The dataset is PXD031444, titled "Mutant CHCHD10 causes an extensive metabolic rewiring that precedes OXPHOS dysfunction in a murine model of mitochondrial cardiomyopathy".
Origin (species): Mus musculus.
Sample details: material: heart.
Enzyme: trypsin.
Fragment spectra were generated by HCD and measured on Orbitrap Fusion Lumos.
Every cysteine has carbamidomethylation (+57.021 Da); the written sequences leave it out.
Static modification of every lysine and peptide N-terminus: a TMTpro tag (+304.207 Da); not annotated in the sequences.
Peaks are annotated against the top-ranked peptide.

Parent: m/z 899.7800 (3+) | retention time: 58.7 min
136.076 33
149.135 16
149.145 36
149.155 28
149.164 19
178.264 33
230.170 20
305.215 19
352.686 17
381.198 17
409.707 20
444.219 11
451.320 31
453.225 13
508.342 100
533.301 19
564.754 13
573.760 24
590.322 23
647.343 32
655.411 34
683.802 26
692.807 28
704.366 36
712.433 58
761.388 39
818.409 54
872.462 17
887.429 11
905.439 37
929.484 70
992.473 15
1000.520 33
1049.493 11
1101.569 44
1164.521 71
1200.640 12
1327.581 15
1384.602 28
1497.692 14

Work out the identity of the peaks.
ion	m/z
y1	451.320
y2	508.342
y3	655.411
y4	712.433
y5	872.462
y6	929.484
y7	1000.520
y8	1101.569
y9	1200.640
b4	533.301
b5	590.322
b6	647.343
b7	704.366
b8	761.388
b9	818.409
b10	905.439
b11	992.473
b12	1049.493
b13	1164.521
b14	1327.581
b15	1384.602
b16	1497.692
b10-H2O	887.429
imm Y	136.076
cleaved tag	305.215

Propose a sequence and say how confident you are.
GGGGGGGGGSSGDYGLVTAGCGFGK
ID confidence: 0.99

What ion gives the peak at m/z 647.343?
The peak at m/z 647.343 is assigned to b6, which represents the first 6 residues (GGGGGG), charge 1+.

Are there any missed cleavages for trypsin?
Zero missed sites.